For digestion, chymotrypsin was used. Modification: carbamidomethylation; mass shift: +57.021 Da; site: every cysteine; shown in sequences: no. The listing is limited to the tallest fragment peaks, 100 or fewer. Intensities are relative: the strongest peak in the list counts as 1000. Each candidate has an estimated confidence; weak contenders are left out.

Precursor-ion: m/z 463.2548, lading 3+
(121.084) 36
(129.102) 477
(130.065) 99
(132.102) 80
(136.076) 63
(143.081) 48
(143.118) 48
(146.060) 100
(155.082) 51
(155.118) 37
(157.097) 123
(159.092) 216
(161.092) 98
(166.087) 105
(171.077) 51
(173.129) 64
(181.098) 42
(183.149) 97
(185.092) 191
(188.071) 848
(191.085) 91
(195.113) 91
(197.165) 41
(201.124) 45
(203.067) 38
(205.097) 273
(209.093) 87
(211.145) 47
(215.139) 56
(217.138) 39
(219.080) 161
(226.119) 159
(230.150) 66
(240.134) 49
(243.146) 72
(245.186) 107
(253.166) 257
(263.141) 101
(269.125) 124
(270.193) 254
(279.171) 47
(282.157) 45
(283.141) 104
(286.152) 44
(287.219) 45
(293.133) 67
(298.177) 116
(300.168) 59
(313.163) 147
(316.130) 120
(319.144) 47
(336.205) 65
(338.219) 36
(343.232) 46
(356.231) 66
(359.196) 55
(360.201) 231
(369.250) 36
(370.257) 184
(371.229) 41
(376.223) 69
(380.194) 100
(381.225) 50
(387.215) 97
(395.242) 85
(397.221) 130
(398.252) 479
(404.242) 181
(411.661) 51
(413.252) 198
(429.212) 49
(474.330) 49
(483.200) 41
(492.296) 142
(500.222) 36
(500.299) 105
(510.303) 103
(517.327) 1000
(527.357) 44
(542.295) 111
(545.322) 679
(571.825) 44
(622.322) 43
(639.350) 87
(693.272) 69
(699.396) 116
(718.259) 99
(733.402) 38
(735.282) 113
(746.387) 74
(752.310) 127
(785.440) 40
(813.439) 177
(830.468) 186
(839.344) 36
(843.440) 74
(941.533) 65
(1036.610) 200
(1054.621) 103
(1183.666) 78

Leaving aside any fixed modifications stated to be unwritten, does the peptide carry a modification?
No modifications to list.

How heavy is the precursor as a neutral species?
1386.743 Da, the result of (m/z minus 1.00728) times 3.

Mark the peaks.
imm(W) (159.092), y(1)+ (205.097), b(2)-NH3+ (253.166), int. PGN (269.125), b(2)+ (270.193), int. GNK (300.168), y(2)-H2O+ (316.130), int. NKL (356.231), a(3)+ (370.257), int. KLE (371.229), b(3)-NH3+ (381.225), int. PGNK (397.221), b(3)+ (398.252), int. GNKL (413.252), y(3)-H2O+ (429.212), int. PGNKL (510.303), a(4)+ (517.327), b(4)+ (545.322), int. PGNKLE (639.350), b(6)+ (699.396), y(6)+ (746.387), a(7)+ (785.440), b(7)+ (813.439), y(7)+ (843.440), b(8)+ (941.533), b(9)-H2O+ (1036.610), b(9)+ (1054.621), b(10)+ (1183.666)

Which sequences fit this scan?
IRQFPGNKLEW
Conf.: confident

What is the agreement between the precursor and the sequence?
+1.3 ppm, based on a calculated m/z of 463.2542.

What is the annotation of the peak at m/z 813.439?
It is b(7)+ at m/z 813.439: the first 7 residues (IRQFPGN), charge 1+.

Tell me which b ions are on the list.
b2, b3, b4, b6, b7, b8, b9 and b10.